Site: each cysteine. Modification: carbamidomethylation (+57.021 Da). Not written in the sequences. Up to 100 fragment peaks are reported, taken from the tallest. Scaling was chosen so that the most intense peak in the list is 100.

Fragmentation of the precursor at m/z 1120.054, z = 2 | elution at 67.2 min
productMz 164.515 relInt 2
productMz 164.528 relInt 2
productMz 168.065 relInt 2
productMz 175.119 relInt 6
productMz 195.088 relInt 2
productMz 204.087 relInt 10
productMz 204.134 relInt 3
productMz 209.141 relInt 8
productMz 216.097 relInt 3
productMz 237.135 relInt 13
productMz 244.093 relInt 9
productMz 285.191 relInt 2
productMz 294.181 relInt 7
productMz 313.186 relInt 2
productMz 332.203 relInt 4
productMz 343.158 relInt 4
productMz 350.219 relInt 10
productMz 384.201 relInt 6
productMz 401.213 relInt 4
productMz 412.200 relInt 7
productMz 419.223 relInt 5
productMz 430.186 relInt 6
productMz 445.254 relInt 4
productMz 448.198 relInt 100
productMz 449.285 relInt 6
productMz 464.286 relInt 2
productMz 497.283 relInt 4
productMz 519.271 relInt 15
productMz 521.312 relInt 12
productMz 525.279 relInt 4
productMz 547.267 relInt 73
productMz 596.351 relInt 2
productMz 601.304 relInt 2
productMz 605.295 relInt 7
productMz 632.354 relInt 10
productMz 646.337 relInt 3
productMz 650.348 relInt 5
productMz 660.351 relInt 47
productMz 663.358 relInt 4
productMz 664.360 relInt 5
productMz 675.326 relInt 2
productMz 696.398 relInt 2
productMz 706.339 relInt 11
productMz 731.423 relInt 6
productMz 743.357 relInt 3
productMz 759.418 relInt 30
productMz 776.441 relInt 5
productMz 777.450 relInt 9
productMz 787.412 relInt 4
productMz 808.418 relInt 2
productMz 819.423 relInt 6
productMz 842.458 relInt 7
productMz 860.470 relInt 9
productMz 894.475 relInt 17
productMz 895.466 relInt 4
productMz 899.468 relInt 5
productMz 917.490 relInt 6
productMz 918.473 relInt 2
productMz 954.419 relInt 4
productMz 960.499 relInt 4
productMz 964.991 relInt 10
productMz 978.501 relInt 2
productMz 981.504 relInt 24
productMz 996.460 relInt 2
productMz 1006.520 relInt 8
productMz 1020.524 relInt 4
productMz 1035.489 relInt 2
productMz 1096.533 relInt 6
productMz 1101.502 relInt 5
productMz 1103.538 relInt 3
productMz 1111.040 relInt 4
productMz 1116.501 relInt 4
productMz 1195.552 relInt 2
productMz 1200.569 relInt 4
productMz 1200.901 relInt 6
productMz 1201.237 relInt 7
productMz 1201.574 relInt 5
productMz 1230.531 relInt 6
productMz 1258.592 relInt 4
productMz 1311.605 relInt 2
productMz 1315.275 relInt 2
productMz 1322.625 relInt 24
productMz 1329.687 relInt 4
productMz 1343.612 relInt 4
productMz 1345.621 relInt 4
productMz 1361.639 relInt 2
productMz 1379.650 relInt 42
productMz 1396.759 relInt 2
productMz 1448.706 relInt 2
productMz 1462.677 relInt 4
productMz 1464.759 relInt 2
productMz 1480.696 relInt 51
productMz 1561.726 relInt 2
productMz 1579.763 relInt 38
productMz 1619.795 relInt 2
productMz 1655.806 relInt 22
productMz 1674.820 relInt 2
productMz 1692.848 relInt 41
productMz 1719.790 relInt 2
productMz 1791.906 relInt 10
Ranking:
1. YFHVIVTGPEDSPFEGGLFK [secure, 99%]
PTMs: none
Chemical formula: C107H151N23O30
Calculated mass: 2238.0997 Da
Cleavages seen: 14 of 19
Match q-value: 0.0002
Protein match: UBC core domain-containing protein (PSYICH_LOCUS4438, A0A9P0G863)
Taxon: Psylliodes chrysocephalus
Neutral mass: 2238.093 Da
Ions assigned:
m/z 294.181: y2+
m/z 464.286: y4+
m/z 521.312: y5+
m/z 650.348: y6+
m/z 894.475: y8+
m/z 981.504: y9+
m/z 1096.533: y10+
m/z 1322.625: y12+
m/z 1379.650: y13+
m/z 1480.696: y14+
m/z 1579.763: y15+
m/z 1692.848: y16+
m/z 1791.906: y17+
m/z 964.991: y18++
m/z 448.198: b3+
m/z 547.267: b4+
m/z 660.351: b5+
m/z 759.418: b6+
m/z 860.470: b7+
m/z 917.490: b8+
m/z 1361.639: y13-H2O+
m/z 1462.677: y14-H2O+
m/z 1674.820: y16-H2O+
m/z 430.186: b3-H2O+
m/z 842.458: b7-H2O+
m/z 899.468: b8-H2O+
m/z 519.271: a4+
m/z 632.354: a5+
m/z 731.423: a6+
m/z 1111.040: p-H2O++
m/z 209.141: HV-CO internal
m/z 237.135: HV internal
m/z 244.093: EGG internal
m/z 350.219: HVI internal
m/z 384.201: FHV internal
m/z 449.285: HVIV internal
m/z 497.283: FHVI internal

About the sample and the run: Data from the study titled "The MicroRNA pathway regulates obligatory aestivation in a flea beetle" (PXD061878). Species of origin: Psylliodes chrysocephalus. Conditions of this sample: material: whole body, adult females (pool of 4). Peptides were generated by digestion with trypsin. Acquired on Q Exactive with HCD.